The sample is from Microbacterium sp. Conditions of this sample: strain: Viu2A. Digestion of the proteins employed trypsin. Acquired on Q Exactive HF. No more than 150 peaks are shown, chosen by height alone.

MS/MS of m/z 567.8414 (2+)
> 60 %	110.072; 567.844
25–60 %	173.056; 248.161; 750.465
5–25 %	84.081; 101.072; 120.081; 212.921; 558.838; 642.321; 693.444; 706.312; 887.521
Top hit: RGPVGLIGHTK
Probability correct: 90%
Close rivals: -
Mods: none
Theoretical neutral mass: 1133.6669 Da
Mass error: +1.2 ppm
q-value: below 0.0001
Observed mass: 1133.668 Da
Stretches of unproven order: R1-I7, T10-K11
What each peak is:
immonium H	110.072
precursor^2	567.844
y2	248.161
b8	750.465
b7	693.444
b9	887.521
precursor-18^2	558.838
immonium K-17	84.081